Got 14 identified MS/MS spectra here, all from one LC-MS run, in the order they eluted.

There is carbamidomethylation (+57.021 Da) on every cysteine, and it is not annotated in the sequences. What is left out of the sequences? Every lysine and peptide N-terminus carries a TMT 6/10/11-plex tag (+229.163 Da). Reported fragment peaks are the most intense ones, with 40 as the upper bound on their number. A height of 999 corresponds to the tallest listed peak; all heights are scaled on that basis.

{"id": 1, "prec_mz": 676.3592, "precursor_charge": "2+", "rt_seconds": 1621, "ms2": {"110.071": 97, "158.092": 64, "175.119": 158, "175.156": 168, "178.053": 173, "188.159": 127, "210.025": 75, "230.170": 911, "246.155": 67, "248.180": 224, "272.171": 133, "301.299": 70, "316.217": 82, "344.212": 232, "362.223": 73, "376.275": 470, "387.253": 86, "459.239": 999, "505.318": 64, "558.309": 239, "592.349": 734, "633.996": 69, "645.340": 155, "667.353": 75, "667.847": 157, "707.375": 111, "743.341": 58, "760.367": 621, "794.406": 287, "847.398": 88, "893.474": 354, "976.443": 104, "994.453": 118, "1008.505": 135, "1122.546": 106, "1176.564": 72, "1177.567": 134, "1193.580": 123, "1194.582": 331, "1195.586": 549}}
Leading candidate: NDVSDSEK
Confidence in the match: 99%
Theoretical neutral mass: 1350.7033 Da | Precursor mass error: +0.4 ppm | Matched intensity: 66%
Fragment assignments: tag ion (230.170), a1 (316.217), b1 (344.212), y1 (376.275), b2 (459.239), y2 (505.318), b3 (558.309), y3 (592.349), b4 (645.340), parent-H2O++ (667.353), parent-NH3++ (667.847), y4 (707.375), b5-NH3 (743.341), b5 (760.367), y5 (794.406), b6 (847.398), y6 (893.474), b7 (976.443), y7 (1008.505)

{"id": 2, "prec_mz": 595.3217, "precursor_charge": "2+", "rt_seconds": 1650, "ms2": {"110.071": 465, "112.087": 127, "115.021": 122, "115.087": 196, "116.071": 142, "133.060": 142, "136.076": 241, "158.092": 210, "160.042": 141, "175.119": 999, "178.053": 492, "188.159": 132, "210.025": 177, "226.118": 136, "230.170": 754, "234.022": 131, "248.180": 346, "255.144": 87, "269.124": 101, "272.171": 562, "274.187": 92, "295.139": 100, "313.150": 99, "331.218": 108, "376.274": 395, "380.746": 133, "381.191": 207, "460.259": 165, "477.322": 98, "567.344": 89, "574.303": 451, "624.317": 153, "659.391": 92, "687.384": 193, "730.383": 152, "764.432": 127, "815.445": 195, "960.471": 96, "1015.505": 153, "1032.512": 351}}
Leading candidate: TENLQAER
Confidence in the match: 99%
Theoretical neutral mass: 1188.6302 Da | Precursor mass error: -1.1 ppm | Matched intensity: 38%
Fragment assignments: Imm-R-NH3 (112.087), y1-NH3 (158.092), y1 (175.119), tag ion (230.170), b1 (331.218), b2 (460.259), b3 (574.303), a4 (659.391), b4 (687.384), y6 (730.383), b5 (815.445)

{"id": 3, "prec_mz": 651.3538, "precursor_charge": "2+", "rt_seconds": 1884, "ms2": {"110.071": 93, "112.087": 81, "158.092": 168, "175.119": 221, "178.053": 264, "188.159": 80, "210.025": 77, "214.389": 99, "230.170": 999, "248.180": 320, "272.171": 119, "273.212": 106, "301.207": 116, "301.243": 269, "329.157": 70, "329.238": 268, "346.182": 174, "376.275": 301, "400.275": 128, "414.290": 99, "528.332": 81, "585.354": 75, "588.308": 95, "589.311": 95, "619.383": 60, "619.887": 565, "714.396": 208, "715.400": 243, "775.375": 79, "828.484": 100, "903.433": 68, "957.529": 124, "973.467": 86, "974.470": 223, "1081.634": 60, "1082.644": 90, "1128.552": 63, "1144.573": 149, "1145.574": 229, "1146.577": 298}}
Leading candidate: VAQGELENGR
Confidence in the match: 99%
Theoretical neutral mass: 1300.6938 Da | Precursor mass error: -0.6 ppm | Matched intensity: 42%
Fragment assignments: Imm-R-NH3 (112.087), y1-NH3 (158.092), y1 (175.119), tag ion (230.170), a1 (301.243), y3-NH3 (329.157), b1 (329.238), y3 (346.182), b2 (400.275), b3 (528.332), b4 (585.354), y5 (588.308), b5 (714.396), y9 (973.467)

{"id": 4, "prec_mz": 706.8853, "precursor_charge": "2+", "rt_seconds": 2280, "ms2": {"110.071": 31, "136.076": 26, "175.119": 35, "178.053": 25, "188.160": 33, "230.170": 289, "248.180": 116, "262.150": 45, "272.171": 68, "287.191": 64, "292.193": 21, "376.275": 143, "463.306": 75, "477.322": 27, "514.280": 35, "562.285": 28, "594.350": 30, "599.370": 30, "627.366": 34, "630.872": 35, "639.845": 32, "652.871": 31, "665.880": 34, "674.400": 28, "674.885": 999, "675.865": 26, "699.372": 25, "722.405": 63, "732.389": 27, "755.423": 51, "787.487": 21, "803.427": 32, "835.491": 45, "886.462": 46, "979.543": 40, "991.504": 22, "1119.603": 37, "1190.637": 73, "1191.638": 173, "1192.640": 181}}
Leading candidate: GM(ox)GSLGAMSK
Confidence in the match: 85%
Theoretical neutral mass: 1411.7569 Da | Precursor mass error: -0.6 ppm | Matched intensity: 60%
Fragment assignments: tag ion (230.170), b1 (287.191), y1 (376.275), y2 (463.306), b4-CH4SO (514.280), y3 (594.350), b5-CH4SO (627.366), parent-CH4SO++ (674.885), y5 (722.405), b7-CH4SO (755.423), y6 (835.491), b8-CH4SO (886.462), y8 (979.543)

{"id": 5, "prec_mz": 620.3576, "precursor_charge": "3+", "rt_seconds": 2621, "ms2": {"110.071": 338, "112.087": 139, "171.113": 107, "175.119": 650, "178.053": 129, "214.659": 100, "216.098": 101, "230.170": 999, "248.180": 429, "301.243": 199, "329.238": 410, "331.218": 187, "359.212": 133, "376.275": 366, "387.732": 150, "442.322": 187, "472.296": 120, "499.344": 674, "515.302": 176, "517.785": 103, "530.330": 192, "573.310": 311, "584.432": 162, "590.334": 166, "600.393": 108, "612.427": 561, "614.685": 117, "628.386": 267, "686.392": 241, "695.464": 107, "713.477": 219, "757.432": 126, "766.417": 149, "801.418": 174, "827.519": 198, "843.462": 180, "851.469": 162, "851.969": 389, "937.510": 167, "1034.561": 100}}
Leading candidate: VIGITNEEAISTARR
Confidence in the match: 95%
Theoretical neutral mass: 1858.0475 Da | Precursor mass error: +1.9 ppm | Matched intensity: 61%
Fragment assignments: Imm-R-NH3 (112.087), int(IG) (171.113), y1 (175.119), int(TN) (216.098), tag ion (230.170), a1 (301.243), b1 (329.238), y2 (331.218), y7++ (387.732), b2 (442.322), b3 (499.344), y5-NH3 (573.310), a4 (584.432), y5 (590.334), b4 (612.427), parent-NH3+++ (614.685), y6-NH3 (686.392), b5-H2O (695.464), b5 (713.477), y7-NH3 (757.432), b6 (827.519)

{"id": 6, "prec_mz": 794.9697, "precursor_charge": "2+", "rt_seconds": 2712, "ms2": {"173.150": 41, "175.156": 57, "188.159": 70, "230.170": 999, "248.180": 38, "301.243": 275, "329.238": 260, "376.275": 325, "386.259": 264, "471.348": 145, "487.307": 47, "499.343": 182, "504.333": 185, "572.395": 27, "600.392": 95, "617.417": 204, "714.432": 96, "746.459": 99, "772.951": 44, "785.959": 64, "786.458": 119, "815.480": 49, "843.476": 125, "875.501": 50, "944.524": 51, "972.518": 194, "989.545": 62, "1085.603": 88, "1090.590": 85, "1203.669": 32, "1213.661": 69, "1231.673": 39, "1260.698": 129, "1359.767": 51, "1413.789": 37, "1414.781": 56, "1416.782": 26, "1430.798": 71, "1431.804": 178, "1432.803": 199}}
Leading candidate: VGLTNEELQK
Confidence in the match: 99%
Theoretical neutral mass: 1587.9238 Da | Precursor mass error: +0.7 ppm | Matched intensity: 83%
Fragment assignments: tag ion (230.170), a1 (301.243), b1 (329.238), y1 (376.275), b2 (386.259), a3 (471.348), y2-NH3 (487.307), b3 (499.343), y2 (504.333), a4 (572.395), b4 (600.392), y3 (617.417), b5 (714.432), y4 (746.459), parent-H2O++ (785.959), parent-NH3++ (786.458), a6 (815.480), b6 (843.476), y5 (875.501), a7 (944.524), b7 (972.518), y6 (989.545), b8 (1085.603), y7 (1090.590), y8 (1203.669), b9 (1213.661), y9 (1260.698)

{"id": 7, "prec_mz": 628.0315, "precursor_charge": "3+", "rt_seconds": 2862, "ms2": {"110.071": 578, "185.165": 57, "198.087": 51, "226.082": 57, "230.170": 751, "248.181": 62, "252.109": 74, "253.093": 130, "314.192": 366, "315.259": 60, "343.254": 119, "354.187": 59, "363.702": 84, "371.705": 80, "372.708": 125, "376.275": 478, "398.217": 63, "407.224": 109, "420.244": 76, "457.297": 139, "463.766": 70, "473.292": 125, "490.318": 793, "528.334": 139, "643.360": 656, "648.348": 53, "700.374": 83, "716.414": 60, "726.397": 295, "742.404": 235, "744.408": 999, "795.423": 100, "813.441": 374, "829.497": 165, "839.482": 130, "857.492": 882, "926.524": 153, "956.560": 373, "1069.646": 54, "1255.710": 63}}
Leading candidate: LNADTLVIADHNK
Confidence in the match: 99%
Theoretical neutral mass: 1881.0726 Da | Precursor mass error: +0.1 ppm | Matched intensity: 92%
Fragment assignments: Imm-H (110.071), tag ion (230.170), int(HN) (252.109), int(DH) (253.093), y3++ (314.192), a1 (315.259), b1 (343.254), y4++ (371.705), y1 (376.275), y5-H2O++ (398.217), y5++ (407.224), b2 (457.297), y6++ (463.766), y2-NH3 (473.292), y2 (490.318), b3 (528.334), b4 (643.360), a5 (716.414), b5-H2O (726.397), y4 (742.404), b5 (744.408), y5-H2O (795.423), y5 (813.441), a6 (829.497), b6-H2O (839.482), b6 (857.492), y6 (926.524), b7 (956.560), b8 (1069.646), b10 (1255.710)

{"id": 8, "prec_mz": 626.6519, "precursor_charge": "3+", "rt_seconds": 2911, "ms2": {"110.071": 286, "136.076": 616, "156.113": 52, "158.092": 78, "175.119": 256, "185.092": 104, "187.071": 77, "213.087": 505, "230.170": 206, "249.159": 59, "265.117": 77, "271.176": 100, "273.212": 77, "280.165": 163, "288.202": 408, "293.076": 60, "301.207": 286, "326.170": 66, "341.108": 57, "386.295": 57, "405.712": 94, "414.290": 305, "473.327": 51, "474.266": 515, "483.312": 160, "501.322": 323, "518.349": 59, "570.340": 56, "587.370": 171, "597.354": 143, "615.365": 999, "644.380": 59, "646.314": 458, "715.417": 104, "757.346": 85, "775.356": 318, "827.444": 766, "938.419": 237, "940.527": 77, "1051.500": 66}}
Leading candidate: ALSNPDLYEGDGELR
Confidence in the match: 99%
Theoretical neutral mass: 1876.9370 Da | Precursor mass error: -1.6 ppm | Matched intensity: 87%
Fragment assignments: Imm-Y (136.076), y1-NH3 (158.092), y1 (175.119), int(PD-CO) (185.092), int(EG) (187.071), int(PD) (213.087), tag ion (230.170), y2-NH3 (271.176), a1 (273.212), y2 (288.202), b1 (301.207), int(PDL) (326.170), a2 (386.295), b2 (414.290), a3 (473.327), y4 (474.266), b3-H2O (483.312), b3 (501.322), a4 (587.370), b4-H2O (597.354), b4 (615.365), y6 (646.314), y7-H2O (757.346), y7 (775.356), b6 (827.444), y8 (938.419), b7 (940.527), y9 (1051.500)

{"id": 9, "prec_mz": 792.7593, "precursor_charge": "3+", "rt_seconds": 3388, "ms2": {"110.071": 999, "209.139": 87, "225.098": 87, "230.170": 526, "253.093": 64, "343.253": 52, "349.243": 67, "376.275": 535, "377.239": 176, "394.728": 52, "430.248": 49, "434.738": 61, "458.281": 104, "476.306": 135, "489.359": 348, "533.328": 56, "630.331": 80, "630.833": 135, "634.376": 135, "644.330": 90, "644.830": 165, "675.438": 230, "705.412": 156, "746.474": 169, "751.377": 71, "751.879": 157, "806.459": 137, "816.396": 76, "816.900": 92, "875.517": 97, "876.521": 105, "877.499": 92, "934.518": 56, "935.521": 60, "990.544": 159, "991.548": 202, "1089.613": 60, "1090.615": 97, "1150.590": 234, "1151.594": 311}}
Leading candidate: FVGTATAGTDHVDEAWLK
Confidence in the match: 99%
Theoretical neutral mass: 2375.2527 Da | Precursor mass error: +1.4 ppm | Matched intensity: 79%
Fragment assignments: Imm-H (110.071), int(DH-CO) (225.098), tag ion (230.170), int(DH) (253.093), a1 (349.243), y1 (376.275), b1 (377.239), b2 (476.306), y2 (489.359), b3 (533.328), b4 (634.376), b11++ (644.330), y3 (675.438), b5 (705.412), y4 (746.474), b13++ (751.377), b6 (806.459), y5 (875.517), y5 isotope (876.521), b7 (877.499), b8 (934.518), b8 isotope (935.521), y6 (990.544), y7 (1089.613), b10 (1150.590), b10 isotope (1151.594)

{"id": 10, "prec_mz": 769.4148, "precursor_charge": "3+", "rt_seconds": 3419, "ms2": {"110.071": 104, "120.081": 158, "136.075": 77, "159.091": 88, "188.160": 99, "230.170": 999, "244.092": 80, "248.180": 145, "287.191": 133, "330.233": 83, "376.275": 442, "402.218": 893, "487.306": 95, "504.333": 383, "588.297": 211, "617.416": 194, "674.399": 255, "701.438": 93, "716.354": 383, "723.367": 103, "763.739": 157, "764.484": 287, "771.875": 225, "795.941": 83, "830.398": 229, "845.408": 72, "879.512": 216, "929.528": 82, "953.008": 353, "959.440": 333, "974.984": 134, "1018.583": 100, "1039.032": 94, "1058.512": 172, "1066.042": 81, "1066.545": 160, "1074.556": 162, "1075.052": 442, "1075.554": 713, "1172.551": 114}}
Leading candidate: GDWQNEVNVRDFIQK
Confidence in the match: 99%
Theoretical neutral mass: 2305.2221 Da | Precursor mass error: +0.2 ppm | Matched intensity: 72%
Fragment assignments: Imm-F (120.081), Imm-W (159.091), tag ion (230.170), int(NE) (244.092), b1 (287.191), y1 (376.275), b2 (402.218), y2-NH3 (487.306), y2 (504.333), b3 (588.297), y3 (617.416), y9++ (674.399), b4 (716.354), parent-NH3+++ (763.739), y4 (764.484), b11++ (771.875), y11++ (795.941), b5 (830.398), b12++ (845.408), y5 (879.512), y13++ (953.008), b6 (959.440), y6-NH3 (1018.583), b7 (1058.512), b8 (1172.551)

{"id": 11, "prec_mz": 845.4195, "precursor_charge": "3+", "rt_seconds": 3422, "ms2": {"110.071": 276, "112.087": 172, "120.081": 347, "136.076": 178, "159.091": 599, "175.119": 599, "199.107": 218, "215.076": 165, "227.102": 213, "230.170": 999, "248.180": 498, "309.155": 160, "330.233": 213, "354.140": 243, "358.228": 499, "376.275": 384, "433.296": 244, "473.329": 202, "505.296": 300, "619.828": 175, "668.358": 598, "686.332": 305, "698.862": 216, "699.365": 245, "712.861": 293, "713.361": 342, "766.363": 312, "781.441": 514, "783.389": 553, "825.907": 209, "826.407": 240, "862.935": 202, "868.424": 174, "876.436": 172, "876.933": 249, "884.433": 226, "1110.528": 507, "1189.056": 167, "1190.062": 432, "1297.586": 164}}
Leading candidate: QFYIWRDGEPETPPNNWR
Confidence in the match: 99%
Theoretical neutral mass: 2533.2341 Da | Precursor mass error: +1.0 ppm | Matched intensity: 72%
Fragment assignments: Imm-R-NH3 (112.087), Imm-F (120.081), Imm-Y (136.076), Imm-W (159.091), y1 (175.119), int(TP) (199.107), int(EP) (227.102), tag ion (230.170), int(PPN) (309.155), a1 (330.233), b1 (358.228), b2 (505.296), b7++ (619.828), b3 (668.358), y5 (686.332), b9++ (712.861), b9++ isotope (713.361), y6-NH3 (766.363), b4 (781.441), y6 (783.389), b11++ (825.907), b11++ isotope (826.407), b12++ (876.436), b12++ isotope (876.933), y7 (884.433), y9 (1110.528)

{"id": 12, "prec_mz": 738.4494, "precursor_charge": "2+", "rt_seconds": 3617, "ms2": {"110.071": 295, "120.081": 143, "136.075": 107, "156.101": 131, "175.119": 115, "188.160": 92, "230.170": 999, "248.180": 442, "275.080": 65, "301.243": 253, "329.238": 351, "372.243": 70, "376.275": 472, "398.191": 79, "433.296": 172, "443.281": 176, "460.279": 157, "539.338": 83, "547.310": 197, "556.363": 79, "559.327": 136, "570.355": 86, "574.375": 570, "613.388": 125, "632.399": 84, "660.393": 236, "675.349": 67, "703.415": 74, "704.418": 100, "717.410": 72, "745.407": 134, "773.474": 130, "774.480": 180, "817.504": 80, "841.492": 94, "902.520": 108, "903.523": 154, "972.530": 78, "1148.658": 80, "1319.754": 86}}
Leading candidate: VMSLLEPTK
Confidence in the match: 99%
Theoretical neutral mass: 1474.8835 Da | Precursor mass error: +0.5 ppm | Matched intensity: 52%
Fragment assignments: tag ion (230.170), a1 (301.243), b1 (329.238), y1 (376.275), b2 (460.279), b3 (547.310), y3-H2O (556.363), y3 (574.375), a4 (632.399), b4 (660.393), y4 (703.415), b5 (773.474), b6 (902.520)

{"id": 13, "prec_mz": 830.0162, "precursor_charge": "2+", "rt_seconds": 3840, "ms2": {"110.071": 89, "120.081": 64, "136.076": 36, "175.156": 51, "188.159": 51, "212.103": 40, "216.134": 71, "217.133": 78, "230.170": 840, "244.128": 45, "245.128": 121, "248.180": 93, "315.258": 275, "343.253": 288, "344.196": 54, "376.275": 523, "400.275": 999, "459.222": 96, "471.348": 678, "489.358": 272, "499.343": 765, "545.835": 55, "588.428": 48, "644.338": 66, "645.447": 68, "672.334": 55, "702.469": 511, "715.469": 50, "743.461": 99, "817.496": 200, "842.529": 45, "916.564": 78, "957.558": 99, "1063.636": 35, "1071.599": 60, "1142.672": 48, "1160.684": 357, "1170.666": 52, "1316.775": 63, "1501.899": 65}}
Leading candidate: IGVPFVDGGVIK
Confidence in the match: 99%
Theoretical neutral mass: 1658.0173 Da | Precursor mass error: +0.3 ppm | Matched intensity: 91%
Fragment assignments: Imm-F (120.081), int(PF-CO) (217.133), tag ion (230.170), int(PF) (245.128), a1 (315.258), b1 (343.253), int(VPF) (344.196), y1 (376.275), b2 (400.275), int(PFVD) (459.222), a3 (471.348), y2 (489.358), b3 (499.343), y3 (588.428), y4 (645.447), y5 (702.469), a5 (715.469), b5 (743.461), y6 (817.496), b6 (842.529), y7 (916.564), b7 (957.558), y8 (1063.636), b9 (1071.599), y9-H2O (1142.672), y9 (1160.684), b10 (1170.666), y11 (1316.775)

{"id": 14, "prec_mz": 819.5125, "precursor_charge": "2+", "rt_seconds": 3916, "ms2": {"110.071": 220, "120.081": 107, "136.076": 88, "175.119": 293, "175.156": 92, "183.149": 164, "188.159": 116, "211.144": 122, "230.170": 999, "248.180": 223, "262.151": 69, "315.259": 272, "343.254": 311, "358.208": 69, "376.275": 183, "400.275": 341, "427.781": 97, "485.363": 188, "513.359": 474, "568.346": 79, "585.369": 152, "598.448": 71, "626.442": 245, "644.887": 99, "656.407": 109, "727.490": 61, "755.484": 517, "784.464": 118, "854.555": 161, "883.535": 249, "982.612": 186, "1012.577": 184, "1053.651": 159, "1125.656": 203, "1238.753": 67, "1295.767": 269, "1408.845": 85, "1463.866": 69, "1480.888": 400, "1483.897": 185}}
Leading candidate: LGLIEVQAPILSR
Confidence in the match: 99%
Theoretical neutral mass: 1637.0079 Da | Precursor mass error: +1.6 ppm | Matched intensity: 76%
Fragment assignments: y1 (175.119), int(PI-CO) (183.149), int(PI) (211.144), tag ion (230.170), y2 (262.151), a1 (315.259), b1 (343.254), y3-NH3 (358.208), b2 (400.275), a3 (485.363), b3 (513.359), y5-NH3 (568.346), y5 (585.369), a4 (598.448), b4 (626.442), y6 (656.407), a5 (727.490), b5 (755.484), y7 (784.464), b6 (854.555), y8 (883.535), b7 (982.612), y9 (1012.577), b8 (1053.651), y10 (1125.656), y11 (1238.753), y12 (1295.767)

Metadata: The protease here was trypsin.